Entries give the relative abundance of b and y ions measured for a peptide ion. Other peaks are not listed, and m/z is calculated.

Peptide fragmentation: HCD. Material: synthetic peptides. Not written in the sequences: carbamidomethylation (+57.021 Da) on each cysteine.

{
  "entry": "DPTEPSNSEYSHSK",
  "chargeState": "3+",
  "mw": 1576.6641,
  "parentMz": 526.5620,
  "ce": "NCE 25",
  "peak_list": [[213.087,17,"b2+"],[234.145,3,"y2+"],[311.153,3,"y5++"],[314.135,8,"b3+"],[375.674,1,"y6++"],[419.190,6,"y7++"],[443.177,12,"b4+"],[458.236,5,"y4+"],[476.212,2,"y8++"],[519.728,2,"y9++"],[568.254,100,"y10++"],[621.299,16,"y5+"],[627.262,2,"b6+"],[632.776,10,"y11++"],[683.299,23,"y12++"],[731.826,1,"y13++"],[741.305,3,"b7+"],[750.342,4,"y6+"],[828.337,2,"b8+"],[837.374,4,"y7+"],[957.380,1,"b9+"],[1135.501,2,"y10+"]]
}

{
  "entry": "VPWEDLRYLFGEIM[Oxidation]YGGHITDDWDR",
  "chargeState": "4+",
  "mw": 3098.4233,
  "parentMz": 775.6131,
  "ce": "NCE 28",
  "peak_list": [[175.119,35,"y1+"],[197.128,38,"b2+"],[476.225,31,"y3+"],[557.749,15,"y9++"],[591.252,19,"y4+"],[627.277,23,"b5+"],[667.792,12,"y11++"],[706.279,12,"y5+"],[727.347,15,"b18+++"],[741.309,23,"y12++"],[797.851,12,"y13++"],[807.327,73,"y6+"],[825.058,58,"y20+++"],[863.401,27,"y21+++"],[890.883,19,"y15++"],[906.415,58,"y22+++"],[920.411,23,"y7+"],[964.418,23,"y16++"],[968.441,100,"y23+++"],[1000.792,35,"y24+++"],[1171.513,15,"y10+"]]
}

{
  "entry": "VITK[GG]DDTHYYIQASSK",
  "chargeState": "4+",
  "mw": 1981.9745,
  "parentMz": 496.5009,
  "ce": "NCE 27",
  "peak_list": [[147.113,64,"y1+"],[213.160,67,"b2+"],[234.145,19,"y2+"],[321.177,33,"y3+"],[392.214,84,"y4+"],[520.273,37,"y5+"],[548.775,47,"y9++"],[590.948,100,"y14+++"],[594.288,16,"b9++"],[599.299,33,"y10++"],[628.643,25,"y15+++"],[675.820,50,"b10++"],[714.326,24,"y12++"],[732.362,24,"b11++"],[796.420,23,"y7+"],[835.394,19,"y13++"]]
}

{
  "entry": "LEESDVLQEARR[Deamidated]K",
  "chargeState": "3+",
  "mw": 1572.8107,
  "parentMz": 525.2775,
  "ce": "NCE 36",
  "peak_list": [[147.113,56,"y1+"],[243.134,100,"b2+"],[304.198,3,"y2+"],[372.177,7,"b3+"],[394.722,12,"y6++"],[451.264,26,"y7++"],[460.299,15,"y3+"],[500.799,16,"y8++"],[531.336,41,"y4+"],[558.312,13,"y9++"],[574.235,9,"b5+"],[601.828,20,"y10++"],[660.379,63,"y5+"],[666.349,33,"y11++"],[673.304,4,"b6+"],[730.871,24,"y12++"],[788.437,98,"y6+"],[901.521,86,"y7+"],[1000.590,15,"y8+"],[1115.617,7,"y9+"],[1202.649,9,"y10+"]]
}

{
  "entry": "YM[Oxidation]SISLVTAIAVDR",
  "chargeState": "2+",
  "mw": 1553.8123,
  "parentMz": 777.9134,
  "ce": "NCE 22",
  "peak_list": [[175.119,4,"y1+"],[290.146,11,"y2+"],[311.106,57,"b2+"],[389.214,10,"y3+"],[398.138,18,"b3+"],[460.251,36,"y4+"],[511.222,21,"b4+"],[573.336,17,"y5+"],[598.254,10,"b5+"],[644.373,20,"y6+"],[696.382,7,"y13++"],[711.338,12,"b6+"],[745.420,69,"y7+"],[810.407,13,"b7+"],[844.489,55,"y8+"],[911.454,4,"b8+"],[957.573,27,"y9+"],[982.491,6,"b9+"],[1044.605,100,"y10+"],[1095.575,10,"b10+"],[1157.689,17,"y11+"],[1166.613,3,"b11+"],[1244.721,88,"y12+"],[1265.681,3,"b12+"]]
}

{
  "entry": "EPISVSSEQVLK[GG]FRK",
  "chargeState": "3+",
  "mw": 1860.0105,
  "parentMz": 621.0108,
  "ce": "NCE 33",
  "peak_list": [[147.113,3,"y1+"],[227.103,3,"b2+"],[303.214,7,"y2+"],[340.187,1,"b3+"],[346.714,1,"y4++"],[403.256,2,"y5++"],[450.282,18,"y3+"],[452.790,2,"y6++"],[516.819,6,"y7++"],[581.341,8,"y8++"],[624.857,20,"y9++"],[668.373,100,"y10++"],[692.420,28,"y4+"],[717.907,28,"y11++"],[761.423,84,"y12++"],[805.504,47,"y5+"],[817.965,19,"y13++"],[904.573,25,"y6+"],[1032.631,19,"y7+"],[1161.674,6,"y8+"],[1248.706,7,"y9+"],[1335.738,10,"y10+"]]
}

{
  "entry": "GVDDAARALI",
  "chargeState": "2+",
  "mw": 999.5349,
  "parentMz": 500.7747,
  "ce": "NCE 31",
  "peak_list": [[132.102,20,"y1+"],[157.097,33,"b2+"],[245.186,5,"y2+"],[272.124,11,"b3+"],[343.167,6,"b7++"],[378.685,3,"b8++"],[387.151,3,"b4+"],[435.227,1,"b9++"],[458.188,2,"b5+"],[472.324,9,"y4+"],[529.225,4,"b6+"],[543.361,27,"y5+"],[614.398,33,"y6+"],[685.326,8,"b7+"],[729.425,29,"y7+"],[756.363,21,"b8+"],[844.452,100,"y8+"],[869.448,17,"b9+"]]
}

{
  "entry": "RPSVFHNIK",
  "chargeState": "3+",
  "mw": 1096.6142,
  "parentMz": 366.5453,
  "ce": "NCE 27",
  "peak_list": [[147.113,28,"y1+"],[254.161,28,"b2+"],[256.153,26,"y4++"],[260.197,17,"y2+"],[329.687,25,"y5++"],[341.193,59,"b3+"],[362.698,60,"b6++"],[374.240,40,"y3+"],[419.720,100,"b7++"],[440.262,95,"b4+"],[471.264,9,"y8++"],[476.262,18,"b8++"],[511.299,66,"y4+"],[587.330,57,"b5+"],[658.367,34,"y5+"],[724.389,15,"b6+"]]
}

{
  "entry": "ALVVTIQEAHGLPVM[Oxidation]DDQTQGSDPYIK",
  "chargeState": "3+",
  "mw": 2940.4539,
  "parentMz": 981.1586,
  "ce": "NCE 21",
  "peak_list": [[147.113,6,"y1+"],[185.128,12,"b2+"],[260.197,3,"y2+"],[284.197,20,"b3+"],[383.265,8,"b4+"],[423.260,1,"y3+"],[484.313,6,"b5+"],[520.313,23,"y4+"],[568.783,1,"y10++"],[597.397,3,"b6+"],[616.854,3,"b12++"],[635.340,5,"y5+"],[665.380,3,"b13++"],[683.810,1,"y12++"],[722.372,4,"y6+"],[725.456,2,"b7+"],[757.327,9,"y13++"],[779.393,15,"y7+"],[788.432,2,"b15++"],[854.498,2,"b8+"],[855.388,100,"y15++"],[907.452,8,"y8+"],[925.535,2,"b9+"],[940.441,2,"y17++"],[967.488,2,"b18++"],[1008.500,12,"y9+"],[1008.970,4,"y18++"],[1018.012,7,"b19++"],[1044.489,5,"y19++"],[1062.594,2,"b10+"],[1082.041,2,"b20++"],[1109.010,6,"y20++"],[1110.552,3,"b21++"],[1136.558,4,"y10+"],[1154.068,2,"b22++"],[1173.039,13,"y21++"],[1229.581,10,"y22++"],[1232.700,72,"b12+"],[1251.585,3,"y11+"],[1280.105,22,"y23++"],[1329.639,18,"y24++"],[1341.639,2,"b25++"],[1366.612,6,"y12+"],[1379.174,7,"y25++"],[1398.181,1,"b26++"],[1428.821,5,"b14+"],[1513.647,4,"y13+"],[1575.856,1,"b15+"],[1709.769,4,"y15+"]]
}

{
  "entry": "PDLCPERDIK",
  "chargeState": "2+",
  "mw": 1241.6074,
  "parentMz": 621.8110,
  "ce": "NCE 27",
  "peak_list": [[147.113,32,"y1+"],[213.087,38,"b2+"],[260.197,100,"y2+"],[326.171,26,"b3+"],[375.224,2,"y3+"],[434.703,1,"b7++"],[459.229,6,"y7++"],[486.202,26,"b4+"],[492.216,34,"b8++"],[515.771,83,"y8++"],[531.325,8,"y4+"],[548.758,15,"b9++"],[573.285,15,"y9++"],[660.367,2,"y5+"],[712.297,4,"b6+"],[757.420,82,"y6+"],[868.398,2,"b7+"],[917.451,29,"y7+"],[983.425,96,"b8+"],[1030.535,19,"y8+"],[1096.509,22,"b9+"],[1145.562,12,"y9+"]]
}

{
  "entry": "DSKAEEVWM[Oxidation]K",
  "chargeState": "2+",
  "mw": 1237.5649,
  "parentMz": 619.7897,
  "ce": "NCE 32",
  "peak_list": [[147.113,24,"y1+"],[203.066,9,"b2+"],[294.148,52,"y2+"],[331.161,9,"b3+"],[402.198,34,"b4+"],[480.228,41,"y3+"],[518.760,50,"y8++"],[531.241,15,"b5+"],[546.737,1,"b9++"],[562.276,63,"y9++"],[579.296,34,"y4+"],[660.284,16,"b6+"],[708.339,24,"y5+"],[759.352,28,"b7+"],[837.381,40,"y6+"],[908.418,100,"y7+"],[945.431,17,"b8+"],[1036.513,6,"y8+"],[1092.467,2,"b9+"]]
}